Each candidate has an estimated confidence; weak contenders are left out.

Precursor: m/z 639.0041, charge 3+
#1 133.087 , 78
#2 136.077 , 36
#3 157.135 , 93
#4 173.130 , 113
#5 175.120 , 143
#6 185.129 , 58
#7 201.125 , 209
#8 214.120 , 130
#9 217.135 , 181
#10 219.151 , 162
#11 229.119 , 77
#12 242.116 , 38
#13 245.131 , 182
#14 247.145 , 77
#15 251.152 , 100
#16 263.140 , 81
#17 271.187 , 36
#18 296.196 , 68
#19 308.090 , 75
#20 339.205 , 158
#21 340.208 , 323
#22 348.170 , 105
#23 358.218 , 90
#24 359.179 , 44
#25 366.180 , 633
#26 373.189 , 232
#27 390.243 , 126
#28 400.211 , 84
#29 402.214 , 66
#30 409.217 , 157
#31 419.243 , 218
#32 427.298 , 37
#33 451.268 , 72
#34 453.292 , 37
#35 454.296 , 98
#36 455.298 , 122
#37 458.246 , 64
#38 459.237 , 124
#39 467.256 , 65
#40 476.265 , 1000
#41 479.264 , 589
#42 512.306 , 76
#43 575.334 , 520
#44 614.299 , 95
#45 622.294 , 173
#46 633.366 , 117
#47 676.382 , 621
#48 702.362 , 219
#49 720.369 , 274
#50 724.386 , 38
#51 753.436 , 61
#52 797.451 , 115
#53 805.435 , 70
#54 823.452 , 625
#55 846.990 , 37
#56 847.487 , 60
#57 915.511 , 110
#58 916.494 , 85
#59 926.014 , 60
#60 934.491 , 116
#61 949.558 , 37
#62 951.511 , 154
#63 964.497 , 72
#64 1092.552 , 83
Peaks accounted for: 175.120 = y1; 419.243 = y3; 476.265 = y4; 575.334 = y5; 676.382 = y6; 823.452 = y7; 951.511 = y8; 229.119 = b2; 366.180 = b3; 479.264 = b4; 720.369 = b7; 409.217 = b8(2+); 964.497 = b9; 1092.552 = b10; 402.214 = y3-17; 459.237 = y4-17; 805.435 = y7-18; 934.491 = y8-17; 467.256 = y8-18(2+); 348.170 = b3-18; 702.362 = b7-18; 400.211 = b8-18(2+); 201.125 = a2; 451.268 = a4; 217.135 = int. PF-28; 242.116 = int. PGS; 245.131 = int. PF; 251.152 = int. IH; 373.189 = int. PFQ; 614.299 = int. PGSPFQ
Best match: DIHIPGSPFQFTVGPFR (0.99)
Theoretical neutral mass: 1913.9788 Da
Matched intensity: 70%
Bonds covered: 12 of 16
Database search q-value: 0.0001
Neutral mass: 1913.990 Da

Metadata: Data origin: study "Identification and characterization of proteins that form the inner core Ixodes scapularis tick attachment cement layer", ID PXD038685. Organisms in this study: Ixodes scapularis and Oryctolagus cuniculus. Sample details: extract: urea protein extract, trypsin digest. Proteolysis was carried out with trypsin. Acquired on Q Exactive HF.